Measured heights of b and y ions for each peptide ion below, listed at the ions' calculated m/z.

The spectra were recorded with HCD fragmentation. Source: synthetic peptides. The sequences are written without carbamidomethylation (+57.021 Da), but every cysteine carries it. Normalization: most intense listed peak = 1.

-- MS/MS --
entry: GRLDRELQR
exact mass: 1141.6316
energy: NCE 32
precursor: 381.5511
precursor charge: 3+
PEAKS
465.262=1.00 "y7++"
175.119=0.92 "y1"
351.206=0.69 "y5++"
442.241=0.64 "b4"
416.262=0.50 "y3"
303.178=0.47 "y2"
364.196=0.44 "b6++"
545.304=0.43 "y4"
484.767=0.33 "b8++"
408.720=0.32 "y6++"
299.675=0.27 "b5++"
420.738=0.25 "b7++"
214.130=0.23 "b2"
327.214=0.08 "b3"

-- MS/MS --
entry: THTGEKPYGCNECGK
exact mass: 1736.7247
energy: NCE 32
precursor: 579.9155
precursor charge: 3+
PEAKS
750.316=1.00 "y13++"
239.114=0.89 "b2"
1084.419=0.54 "y9"
824.303=0.27 "y7"
699.792=0.24 "y12++"
542.713=0.17 "y9++"
606.760=0.15 "y10++"
607.250=0.14 "y5"
987.366=0.12 "y8"
204.134=0.11 "y2"
340.162=0.11 "b3"
364.165=0.11 "y3"
526.226=0.06 "b5"
767.281=0.06 "y6"
147.113=0.04 "y1"
654.321=0.04 "b6"
493.208=0.03 "y4"
687.791=0.03 "b12++"
671.282=0.02 "y11++"
796.317=0.02 "b14++"

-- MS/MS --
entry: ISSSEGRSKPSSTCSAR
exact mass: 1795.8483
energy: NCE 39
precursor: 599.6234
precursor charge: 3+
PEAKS
842.389=1.00 "y16++"
798.873=0.47 "y15++"
865.383=0.24 "y8"
647.320=0.16 "y12++"
755.357=0.14 "y14++"
768.331=0.11 "y7"
175.119=0.07 "y1"
201.123=0.07 "b2"
681.298=0.07 "y6"
711.841=0.06 "y13++"
594.266=0.05 "y5"
932.480=0.05 "b9"
1080.510=0.05 "y10"
493.219=0.04 "y4"
433.195=0.03 "y8++"
993.478=0.03 "y9"
333.188=0.02 "y3"
246.156=0.01 "y2"

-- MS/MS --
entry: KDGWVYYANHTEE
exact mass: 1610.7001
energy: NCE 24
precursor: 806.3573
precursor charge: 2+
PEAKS
732.831=1.00 "b12++"
668.309=0.88 "b11++"
1026.416=0.53 "y8"
586.298=0.47 "b5"
617.786=0.36 "b10++"
863.353=0.32 "y7"
749.362=0.29 "b6"
700.290=0.25 "y6"
1125.485=0.24 "y9"
244.129=0.22 "b2"
515.210=0.22 "y4"
487.230=0.17 "b4"
912.425=0.17 "b7"
1097.505=0.17 "b9"
629.253=0.15 "y5"
1234.564=0.15 "b10"
378.151=0.14 "y3"
983.462=0.12 "b8"
1368.585=0.10 "y11"
1483.612=0.07 "y12"
277.103=0.03 "y2"
301.151=0.03 "b3"

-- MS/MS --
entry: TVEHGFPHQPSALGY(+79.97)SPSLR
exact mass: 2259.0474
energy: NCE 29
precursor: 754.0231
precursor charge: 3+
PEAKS
1227.577=1.00 "y11"
517.246=0.91 "b9++"
614.292=0.67 "y11++"
859.371=0.59 "y7"
1033.485=0.40 "b9"
905.426=0.32 "b8"
972.455=0.29 "y8"
671.315=0.24 "b6"
453.217=0.23 "b8++"
795.377=0.18 "y14++"
897.422=0.18 "y16++"
644.807=0.17 "b12++"
1043.492=0.17 "y9"
1130.524=0.15 "y10"
201.123=0.14 "b2"
701.349=0.13 "b13++"
965.952=0.13 "y17++"
609.289=0.12 "b11++"
1030.473=0.11 "y18++"
467.225=0.10 "b4"
802.349=0.09 "y6"
472.288=0.06 "y4"
559.320=0.06 "y5"
175.119=0.05 "y1"
678.321=0.05 "y12++"
729.860=0.05 "b14++"
746.851=0.05 "y13++"
486.731=0.03 "y8++"
524.246=0.03 "b5"
565.773=0.02 "b10++"
768.367=0.02 "b7"
851.375=0.02 "b15++"
868.911=0.02 "y15++"

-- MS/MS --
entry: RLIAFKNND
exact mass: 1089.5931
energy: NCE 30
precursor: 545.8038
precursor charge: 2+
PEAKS
729.477=1.00 "b6"
601.382=0.84 "b5"
454.314=0.40 "b4"
479.285=0.39 "b8++"
422.264=0.36 "b7++"
362.131=0.28 "y3"
248.088=0.27 "y2"
383.277=0.22 "b3"
843.520=0.17 "b7"
490.226=0.14 "y4"
365.242=0.07 "b6++"
637.294=0.07 "y5"
708.331=0.07 "y6"

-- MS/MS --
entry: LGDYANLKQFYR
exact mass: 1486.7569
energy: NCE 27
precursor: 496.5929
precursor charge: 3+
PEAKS
687.844=1.00 "y11++"
659.333=0.26 "y10++"
601.819=0.19 "y9++"
520.288=0.08 "y8++"
613.309=0.08 "y4"
741.404=0.06 "y5"
171.113=0.05 "b2"
485.251=0.05 "y3"
968.531=0.04 "y7"
175.119=0.03 "y1"
286.140=0.03 "b3"
484.769=0.03 "y7++"
854.488=0.03 "y6"
634.283=0.02 "b6"
1039.568=0.02 "y8"
338.182=0.01 "y2"

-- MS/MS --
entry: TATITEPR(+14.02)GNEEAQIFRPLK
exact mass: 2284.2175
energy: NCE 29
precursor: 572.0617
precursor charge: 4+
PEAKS
705.052=1.00 "y18+++"
633.674=0.79 "y16+++"
950.008=0.72 "y16++"
173.092=0.57 "b2"
671.369=0.41 "y17+++"
556.978=0.36 "y14+++"
660.419=0.30 "y5"
834.963=0.24 "y14++"
773.503=0.21 "y6"
901.562=0.14 "y7"
274.140=0.13 "b3"
486.803=0.11 "y8++"
728.731=0.11 "y19+++"
941.505=0.10 "b9"
147.113=0.08 "y1"
899.484=0.08 "y15++"
387.255=0.07 "y6++"
357.250=0.06 "y3"
972.599=0.06 "y8"
599.992=0.05 "y15+++"
1006.550=0.05 "y17++"
513.351=0.03 "y4"
451.285=0.02 "y7++"
886.944=0.02 "b16++"

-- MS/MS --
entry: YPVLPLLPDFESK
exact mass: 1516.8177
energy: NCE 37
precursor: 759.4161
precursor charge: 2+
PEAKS
722.336=1.00 "y6"
261.123=0.79 "b2"
360.192=0.40 "b3"
1045.556=0.38 "y9"
510.256=0.28 "y4"
234.145=0.20 "y2"
473.276=0.20 "b4"
835.420=0.19 "y7"
363.187=0.07 "y3"
625.283=0.05 "y5"
948.504=0.05 "y8"
1158.641=0.05 "y10"
147.113=0.04 "y1"
523.282=0.03 "y9++"
796.497=0.02 "b7"
1257.709=0.01 "y11"

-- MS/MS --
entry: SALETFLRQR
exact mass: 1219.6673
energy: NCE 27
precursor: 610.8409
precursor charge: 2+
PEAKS
410.743=1.00 "y6++"
175.119=0.56 "y1"
1046.563=0.43 "b9"
531.806=0.30 "y8++"
918.504=0.29 "b8"
272.160=0.28 "b3"
401.203=0.25 "b4"
303.178=0.20 "y2"
159.076=0.17 "b2"
523.785=0.16 "b9++"
475.264=0.09 "y7++"
820.479=0.08 "y6"
502.251=0.07 "b5"
459.279=0.05 "y3"

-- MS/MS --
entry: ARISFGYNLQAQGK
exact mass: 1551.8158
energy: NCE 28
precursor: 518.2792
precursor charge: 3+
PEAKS
632.352=1.00 "b6"
403.230=0.69 "y4"
531.289=0.66 "y5"
909.458=0.59 "b8"
795.415=0.53 "b7"
758.416=0.46 "y7"
644.373=0.43 "y6"
204.134=0.25 "y2"
511.775=0.24 "b9++"
575.330=0.21 "b5"
741.397=0.16 "y13++"
332.193=0.12 "y3"
455.233=0.12 "b8++"
428.262=0.11 "b4"
1022.542=0.09 "b9"
147.113=0.07 "y1"
322.690=0.07 "y6++"
398.211=0.07 "b7++"
379.711=0.04 "y7++"
489.754=0.04 "y9++"
921.479=0.04 "y8"
266.148=0.03 "y5++"
341.230=0.03 "b3"
461.243=0.03 "y8++"
611.322=0.03 "b11++"
316.679=0.02 "b6++"
663.346=0.01 "y12++"
703.862=0.01 "b13++"
978.500=0.01 "y9"

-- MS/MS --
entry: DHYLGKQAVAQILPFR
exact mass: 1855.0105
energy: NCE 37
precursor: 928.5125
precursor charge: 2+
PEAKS
253.093=1.00 "b2"
416.156=0.73 "b3"
1327.784=0.24 "y12"
1142.668=0.20 "y10"
1014.609=0.17 "y9"
419.240=0.16 "y3"
844.504=0.13 "y7"
1440.869=0.11 "y13"
175.119=0.10 "y1"
943.572=0.09 "y8"
532.324=0.07 "y4"
529.241=0.06 "b4"
1270.763=0.05 "y11"
586.262=0.04 "b5"
773.467=0.04 "y6"
645.408=0.03 "y5"
714.357=0.02 "b6"
913.453=0.02 "b8"
1012.521=0.02 "b9"
322.187=0.01 "y2"
870.999=0.01 "y15++"
1603.932=0.01 "y14"